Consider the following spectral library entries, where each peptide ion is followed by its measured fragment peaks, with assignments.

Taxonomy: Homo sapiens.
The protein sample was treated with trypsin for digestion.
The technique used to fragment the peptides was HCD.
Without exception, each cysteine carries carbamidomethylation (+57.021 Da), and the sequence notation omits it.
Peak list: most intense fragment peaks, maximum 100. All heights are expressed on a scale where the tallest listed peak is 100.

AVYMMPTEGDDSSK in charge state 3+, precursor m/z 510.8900
m/z 101.072 (4) / m/z 102.056 (18) (imm E) / m/z 104.054 (14) (imm M) / m/z 110.072 (7) / m/z 120.081 (13) /
m/z 129.066 (3) / m/z 129.103 (23) (y1-H2O) / m/z 130.050 (3) / m/z 130.087 (13) (y1-NH3) / m/z 133.043 (1) /
m/z 133.061 (2) / m/z 136.076 (53) (imm Y) / m/z 141.103 (3) / m/z 143.119 (100) (a2) / m/z 147.114 (23) (y1) /
m/z 153.102 (4) (b2-H2O) / m/z 155.118 (4) / m/z 157.134 (4) / m/z 167.082 (1) / m/z 171.113 (34) (b2) /
m/z 173.129 (4) / m/z 174.092 (2) / m/z 181.098 (6) (internal PT-H2O) / m/z 183.113 (5) / m/z 185.056 (2) /
m/z 185.093 (2) / m/z 185.165 (3) / m/z 187.090 (3) / m/z 197.129 (2) / m/z 199.109 (9) (internal PT) /
m/z 199.181 (3) / m/z 200.140 (18) / m/z 201.124 (5) / m/z 203.103 (1) (internal TE-CO) / m/z 204.136 (2) /
m/z 207.114 (1) / m/z 213.088 (4) (internal TE-H2O) / m/z 216.135 (3) (y2-H2O) / m/z 219.114 (26) / m/z 227.104 (4) /
m/z 228.135 (3) / m/z 229.101 (2) (internal MP) / m/z 231.099 (3) (internal TE) / m/z 234.146 (10) (y2) / m/z 235.094 (2) (internal MM-CO) /
m/z 235.146 (4) (internal VY-CO) / m/z 241.082 (2) / m/z 244.167 (2) / m/z 258.145 (3) / m/z 260.198 (4) /
m/z 263.089 (1) (internal MM) / m/z 263.140 (4) (internal VY) / m/z 267.117 (45) (y5-H2O²⁺) / m/z 289.156 (4) / m/z 295.112 (42) (internal YM) /
m/z 302.157 (3) / m/z 310.140 (4) / m/z 312.138 (3) / m/z 321.178 (17) (y3) / m/z 334.177 (21) (b3) /
m/z 366.147 (1) / m/z 372.189 (3) / m/z 410.671 (3) (y8-H2O²⁺) / m/z 426.154 (5) (internal YMM) / m/z 434.558 (2) /
m/z 436.204 (11) (y4) / m/z 437.222 (3) (a4) / m/z 459.198 (8) (y9-H2O²⁺) / m/z 465.220 (9) (b4) / m/z 468.203 (16) (y9²⁺) /
m/z 493.222 (1) / m/z 497.188 (2) / m/z 500.715 (2) / m/z 503.234 (2) / m/z 520.259 (2) /
m/z 524.716 (3) (y10-H2O²⁺) / m/z 533.724 (3) (y10²⁺) / m/z 538.291 (2) / m/z 551.236 (7) (y5) / m/z 590.248 (3) (y6-H2O) /
m/z 596.256 (5) (b5) / m/z 600.321 (5) / m/z 603.332 (3) / m/z 608.254 (30) (y6) / m/z 650.835 (5) /
m/z 651.335 (9) / m/z 716.845 (1) / m/z 719.284 (8) (y7-H2O) / m/z 737.298 (22) (y7) / m/z 744.351 (1) /
m/z 820.333 (6) (y8-H2O) / m/z 830.313 (2) / m/z 838.344 (13) (y8) / m/z 848.329 (27) / m/z 917.389 (19) (y9-H2O) /
m/z 919.378 (2) / m/z 935.401 (22) (y9) / m/z 1048.421 (3) (y10-H2O) / m/z 1066.433 (4) (y10) / m/z 1075.552 (2)
Match probability: 99%

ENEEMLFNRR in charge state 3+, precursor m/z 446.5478
m/z 110.071 (2) / m/z 112.087 (5) (imm R-NH3) / m/z 120.081 (23) (imm F) / m/z 129.066 (3) / m/z 136.076 (9) /
m/z 139.050 (7) / m/z 167.081 (2) / m/z 172.115 (2) / m/z 175.119 (22) (y1) / m/z 181.061 (24) /
m/z 187.145 (3) / m/z 195.076 (4) / m/z 197.128 (3) / m/z 198.087 (4) / m/z 199.071 (7) /
m/z 209.056 (21) / m/z 215.139 (32) / m/z 217.137 (9) (internal ML-CO) / m/z 223.135 (4) (y3²⁺) / m/z 226.082 (23) (b2-H2O) /
m/z 227.066 (3) (b2-NH3) / m/z 231.098 (3) (internal EE-CO) / m/z 233.095 (3) / m/z 233.165 (3) / m/z 241.082 (7) (internal EE-H2O) /
m/z 243.134 (23) / m/z 244.093 (5) (b2) / m/z 245.132 (3) (internal ML) / m/z 259.093 (7) (internal EE) / m/z 264.098 (3) /
m/z 283.143 (4) / m/z 288.156 (3) (y4-NH3²⁺) / m/z 292.093 (4) / m/z 293.113 (3) / m/z 296.669 (47) (y4²⁺) /
m/z 310.103 (10) / m/z 321.156 (3) / m/z 335.169 (4) / m/z 337.115 (8) / m/z 338.098 (13) /
m/z 338.183 (3) / m/z 344.697 (5) (y5-NH3²⁺) / m/z 353.211 (83) (y5²⁺) / m/z 355.125 (3) (b3-H2O) / m/z 358.203 (5) /
m/z 359.028 (5) / m/z 360.029 (12) / m/z 361.026 (7) / m/z 364.174 (3) / m/z 372.122 (5) /
m/z 373.131 (3) (b3) / m/z 375.130 (8) / m/z 391.525 (4) / m/z 392.183 (3) / m/z 403.125 (9) /
m/z 406.861 (8) / m/z 410.218 (4) (y6-NH3²⁺) / m/z 417.245 (4) / m/z 418.732 (100) (y6²⁺) / m/z 421.135 (10) /
m/z 422.143 (3) / m/z 423.723 (8) / m/z 428.236 (14) (y3-NH3) / m/z 436.232 (3) / m/z 439.151 (4) /
m/z 449.130 (12) / m/z 466.240 (7) / m/z 467.137 (4) / m/z 474.248 (28) (y7-H2O²⁺) / m/z 483.253 (54) (y7²⁺) /
m/z 486.161 (18) / m/z 488.749 (2) / m/z 504.741 (4) / m/z 505.241 (4) / m/z 529.764 (35) /
m/z 532.292 (6) / m/z 533.283 (3) / m/z 537.279 (25) / m/z 538.769 (39) (y8-H2O²⁺) / m/z 547.775 (61) (y8²⁺) /
m/z 549.310 (3) / m/z 552.768 (3) / m/z 558.280 (3) / m/z 575.305 (32) (y4-NH3) / m/z 578.268 (5) /
m/z 587.278 (5) / m/z 587.774 (5) / m/z 592.261 (9) / m/z 596.284 (11) (y9-NH3²⁺) / m/z 601.275 (23) /
m/z 604.796 (20) (y9²⁺) / m/z 610.280 (11) / m/z 633.334 (2) / m/z 650.362 (66) / m/z 669.329 (7) /
m/z 680.353 (3) / m/z 688.389 (15) (y5-NH3) / m/z 761.391 (5) / m/z 779.405 (20) / m/z 819.429 (5) (y6-NH3)
Match probability: 99%

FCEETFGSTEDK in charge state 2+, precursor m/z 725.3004
m/z 101.071 (5) / m/z 102.055 (9) (imm E) / m/z 103.055 (4) / m/z 110.072 (39) / m/z 120.081 (100) (imm F) /
m/z 129.103 (37) (y1-H2O) / m/z 130.087 (10) (y1-NH3) / m/z 133.043 (11) (imm C(cam)) / m/z 136.076 (24) / m/z 147.113 (22) (y1) /
m/z 152.071 (7) / m/z 155.082 (7) / m/z 155.093 (2) / m/z 158.092 (2) / m/z 165.103 (63) /
m/z 166.061 (2) / m/z 172.108 (7) / m/z 173.092 (2) / m/z 175.119 (10) / m/z 182.092 (5) /
m/z 191.118 (11) / m/z 199.072 (5) / m/z 200.103 (5) / m/z 201.123 (2) / m/z 215.139 (2) /
m/z 217.098 (9) / m/z 223.156 (3) / m/z 226.118 (2) / m/z 227.066 (3) / m/z 231.098 (2) (internal ET) /
m/z 240.134 (2) / m/z 241.081 (4) (internal EE-H2O) / m/z 244.164 (2) / m/z 248.150 (5) / m/z 251.150 (5) /
m/z 258.144 (4) / m/z 259.092 (5) (internal EE) / m/z 262.085 (6) (internal CE-CO) / m/z 262.140 (10) (y2) / m/z 266.162 (16) /
m/z 271.177 (2) / m/z 280.113 (16) (a2) / m/z 290.081 (13) (internal CE) / m/z 291.079 (13) / m/z 308.107 (35) (b2) /
m/z 310.176 (6) / m/z 326.171 (10) / m/z 342.131 (4) / m/z 345.226 (2) / m/z 346.141 (10) /
m/z 347.171 (4) / m/z 361.234 (4) / m/z 373.172 (4) (y3-H2O) / m/z 391.183 (4) (y3) / m/z 417.203 (4) /
m/z 419.125 (8) (internal CEE) / m/z 435.202 (4) / m/z 437.151 (10) (b3) / m/z 467.262 (3) / m/z 492.230 (10) (y4) /
m/z 494.276 (3) / m/z 564.241 (4) / m/z 566.193 (4) (b4) / m/z 579.265 (7) (y5) / m/z 593.338 (2) /
m/z 636.284 (30) (y6) / m/z 642.755 (5) (y11-H2O²⁺) / m/z 649.220 (3) / m/z 651.760 (2) (y11²⁺) / m/z 652.260 (6) /
m/z 656.831 (4) / m/z 657.334 (8) / m/z 680.393 (4) / m/z 708.327 (2) / m/z 715.310 (7) /
m/z 716.351 (6) / m/z 777.354 (2) / m/z 783.354 (22) (y7) / m/z 857.394 (2) / m/z 866.388 (2) (y8-H2O) /
m/z 884.401 (22) (y8) / m/z 886.390 (3) / m/z 937.384 (2) / m/z 938.386 (6) / m/z 939.368 (2) /
m/z 956.445 (2) / m/z 995.416 (6) / m/z 1013.441 (23) (y9) / m/z 1071.478 (6) / m/z 1101.455 (3) /
m/z 1106.470 (2) / m/z 1124.480 (10) (y10-H2O) / m/z 1125.498 (5) / m/z 1142.488 (44) (y10) / m/z 1164.531 (2) /
m/z 1166.534 (2) / m/z 1167.565 (3) / m/z 1184.569 (11) / m/z 1248.513 (3) / m/z 1302.505 (5)
Match probability: 99%